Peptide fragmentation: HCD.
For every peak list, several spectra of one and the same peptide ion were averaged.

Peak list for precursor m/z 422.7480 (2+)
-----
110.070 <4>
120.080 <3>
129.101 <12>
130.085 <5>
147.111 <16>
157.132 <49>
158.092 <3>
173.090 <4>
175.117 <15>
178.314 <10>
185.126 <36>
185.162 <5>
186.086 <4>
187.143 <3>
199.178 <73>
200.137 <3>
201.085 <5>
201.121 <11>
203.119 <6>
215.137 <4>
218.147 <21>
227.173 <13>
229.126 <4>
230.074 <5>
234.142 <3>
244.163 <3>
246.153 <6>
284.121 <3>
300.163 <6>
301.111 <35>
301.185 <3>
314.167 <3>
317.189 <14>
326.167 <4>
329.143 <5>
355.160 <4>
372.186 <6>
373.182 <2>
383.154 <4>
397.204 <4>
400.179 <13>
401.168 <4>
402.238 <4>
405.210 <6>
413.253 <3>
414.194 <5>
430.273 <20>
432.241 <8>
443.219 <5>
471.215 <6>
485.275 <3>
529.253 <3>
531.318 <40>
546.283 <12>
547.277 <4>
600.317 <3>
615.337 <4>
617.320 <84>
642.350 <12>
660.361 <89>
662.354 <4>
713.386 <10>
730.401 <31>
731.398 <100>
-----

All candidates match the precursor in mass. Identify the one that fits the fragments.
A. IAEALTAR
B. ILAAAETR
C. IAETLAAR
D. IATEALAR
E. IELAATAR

C, IAETLAAR. Matches among the b and y ions: 7 for A, 5 for B, 9 for C, 6 for D and 3 for E.

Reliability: secure
Marked peaks:
y1 +R 175.117
y2 +A 246.153
y3 +A 317.189
y4 +L 430.273
y5 +T 531.318
y6 +E 660.361
y7 +A 731.398
b2 +IA 185.126
b3 +E 314.167
y1-NH3 158.092
y2-NH3 229.126
y3-NH3 300.163
y6-H2O 642.350
y7-H2O 713.386
b4-H2O 397.204
a2 157.132
internal AE-CO 173.090
internal TL-CO 187.143
internal AE 201.085
internal TL 215.137